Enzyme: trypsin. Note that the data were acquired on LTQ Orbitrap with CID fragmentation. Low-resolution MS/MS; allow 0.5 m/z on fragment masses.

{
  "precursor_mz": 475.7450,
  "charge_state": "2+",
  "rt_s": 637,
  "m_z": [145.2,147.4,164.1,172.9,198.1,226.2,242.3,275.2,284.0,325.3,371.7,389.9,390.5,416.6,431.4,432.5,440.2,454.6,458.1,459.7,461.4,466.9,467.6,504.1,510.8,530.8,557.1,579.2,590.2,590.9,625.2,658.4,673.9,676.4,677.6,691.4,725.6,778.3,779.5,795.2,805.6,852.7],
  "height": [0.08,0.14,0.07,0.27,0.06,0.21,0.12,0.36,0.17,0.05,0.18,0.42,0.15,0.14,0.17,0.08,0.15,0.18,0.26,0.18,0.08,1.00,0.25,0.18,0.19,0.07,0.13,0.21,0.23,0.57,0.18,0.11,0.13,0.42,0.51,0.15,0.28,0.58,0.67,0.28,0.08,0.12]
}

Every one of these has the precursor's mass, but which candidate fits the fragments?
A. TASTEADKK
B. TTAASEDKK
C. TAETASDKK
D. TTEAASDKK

A. Compare the matched b and y ions: 10 for A, 6 for B, 8 for C and 4 for D.

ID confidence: high, 99%
Assignments:
ion	m/z
a2	145.2
b2	172.9
y2	275.2
y7++ or y3	389.9
y4	461.4
precursor-H2O++	466.9
y5	590.2
b7	676.4
y6	691.4
y7	778.3